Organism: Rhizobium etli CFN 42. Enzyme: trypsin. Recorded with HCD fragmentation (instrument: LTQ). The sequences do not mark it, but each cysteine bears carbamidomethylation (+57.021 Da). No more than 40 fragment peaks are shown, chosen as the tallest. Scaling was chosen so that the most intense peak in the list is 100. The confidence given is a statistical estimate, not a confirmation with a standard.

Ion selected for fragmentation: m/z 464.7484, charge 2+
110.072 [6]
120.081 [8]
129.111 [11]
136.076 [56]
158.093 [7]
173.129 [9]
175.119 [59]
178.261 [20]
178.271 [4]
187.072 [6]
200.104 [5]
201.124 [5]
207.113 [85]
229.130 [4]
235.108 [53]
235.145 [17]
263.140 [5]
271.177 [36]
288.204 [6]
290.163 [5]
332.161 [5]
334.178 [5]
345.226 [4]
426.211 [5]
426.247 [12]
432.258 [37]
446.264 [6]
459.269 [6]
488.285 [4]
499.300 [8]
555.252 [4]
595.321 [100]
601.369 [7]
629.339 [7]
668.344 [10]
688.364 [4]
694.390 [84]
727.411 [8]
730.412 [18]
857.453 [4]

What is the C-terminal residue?
Arginine, R.

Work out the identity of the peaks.
- 175.119: y1
- 345.226: y3
- 432.258: y4
- 595.321: y5
- 694.390: y6
- 857.453: y7
- 235.108: b2
- 334.178: b3
- 158.093: y1-NH3
- 229.130: y2-NH3
- 207.113: a2
- 235.145: internal YV-CO
- 263.140: internal YV
- 136.076: imm Y

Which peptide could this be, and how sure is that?
AYVYSVAR, near certain, 99%

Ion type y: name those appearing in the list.
y1, y3, y4, y5, y6 and y7.